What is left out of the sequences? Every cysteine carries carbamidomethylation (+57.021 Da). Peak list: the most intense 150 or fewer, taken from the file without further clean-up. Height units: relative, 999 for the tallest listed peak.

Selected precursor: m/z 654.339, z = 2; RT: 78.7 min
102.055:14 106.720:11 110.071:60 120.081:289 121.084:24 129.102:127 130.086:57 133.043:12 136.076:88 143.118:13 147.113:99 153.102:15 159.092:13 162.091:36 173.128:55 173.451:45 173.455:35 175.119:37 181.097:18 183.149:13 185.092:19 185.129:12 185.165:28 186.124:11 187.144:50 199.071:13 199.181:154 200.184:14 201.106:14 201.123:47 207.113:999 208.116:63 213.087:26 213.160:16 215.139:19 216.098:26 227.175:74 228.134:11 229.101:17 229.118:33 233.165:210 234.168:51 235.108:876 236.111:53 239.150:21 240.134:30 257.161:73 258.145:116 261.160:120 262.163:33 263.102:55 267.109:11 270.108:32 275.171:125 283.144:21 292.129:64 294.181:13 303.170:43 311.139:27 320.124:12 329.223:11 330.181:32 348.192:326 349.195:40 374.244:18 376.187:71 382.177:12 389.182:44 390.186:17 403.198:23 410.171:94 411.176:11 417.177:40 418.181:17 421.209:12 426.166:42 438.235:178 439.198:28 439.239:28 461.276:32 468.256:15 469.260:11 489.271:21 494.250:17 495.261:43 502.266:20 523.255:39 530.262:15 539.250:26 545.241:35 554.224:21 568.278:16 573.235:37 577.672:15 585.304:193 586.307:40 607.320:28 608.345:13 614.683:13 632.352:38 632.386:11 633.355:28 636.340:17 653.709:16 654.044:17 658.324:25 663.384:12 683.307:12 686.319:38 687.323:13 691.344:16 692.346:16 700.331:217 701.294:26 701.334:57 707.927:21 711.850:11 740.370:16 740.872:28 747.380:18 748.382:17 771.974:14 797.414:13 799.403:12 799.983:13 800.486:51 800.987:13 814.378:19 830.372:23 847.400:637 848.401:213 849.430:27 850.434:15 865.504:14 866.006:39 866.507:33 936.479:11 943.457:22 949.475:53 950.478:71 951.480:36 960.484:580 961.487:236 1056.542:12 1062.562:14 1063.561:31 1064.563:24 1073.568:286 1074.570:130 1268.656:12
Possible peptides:
- SFILFDFYQK, probability 99%
Modified residues: none | Calculated mass: 1306.6598 Da | Explained intensity: 77% | Bond coverage: 8 of 9 | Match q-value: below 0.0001 | Source protein: HdrB-like C-terminal domain-containing protein (SMUL_1335, A0AA86ANA6) | Location: 227-236 | Residues whose order the peaks leave open: S1-F2
Marked peaks:
ion	m/z
y1+	147.113
y2+	275.171
y3+	438.235
y4+	585.304
y5+	700.331
y6+	847.400
y7+	960.484
y8+	1073.568
b2+	235.108
b3+	348.192
b4+	461.276
b5+	608.345
y1-H2O+	129.102
y1-NH3+	130.086
y2-H2O+	257.161
y2-NH3+	258.145
y3-NH3+	421.209
y4-NH3+	568.278
y5-NH3+	683.307
y6-NH3+	830.372
y7-NH3+	943.457
y8-NH3+	1056.542
b3-H2O+	330.181
a2+	207.113
internal IL-CO	199.181
internal IL	227.175
internal FI-CO	233.165
internal FI	261.160
internal FD	263.102
internal FY-CO	283.144
internal YQ	292.129
internal FY	311.139
internal FIL	374.244
internal LFD	376.187
internal FDF	410.171
internal DFY	426.166
internal FYQ	439.198
internal ILFD	489.271
internal LFDF	523.255
internal DFYQ	554.224
internal FDFY	573.235
F immonium	120.081
Y immonium	136.076
F immonium M+1	121.084
internal IL-CO M+1	200.184
a2+ M+1	208.116
internal FI-CO M+1	234.168
b2+ M+1	236.111
internal FI M+1	262.163
b3+ M+1	349.195
internal FDF M+1	411.176
y3+ M+1	439.239
y4+ M+1	586.307
y5+ M+1	701.334
y6+ M+1	848.401
y7+ M+1	961.487
y8+ M+1	1074.570

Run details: The study covers Sulfurospirillum multivorans and Sulfurospirillum cavolei NBRC 109482. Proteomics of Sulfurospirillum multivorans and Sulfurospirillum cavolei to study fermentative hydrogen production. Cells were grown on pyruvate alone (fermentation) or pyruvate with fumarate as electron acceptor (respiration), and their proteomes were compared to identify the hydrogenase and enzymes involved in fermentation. Recorded for this sample: material: cells; extract: crude extract, short SDS gel cleanup. Proteins were digested with trypsin. Precursors were fragmented using HCD; instrument: Orbitrap Fusion.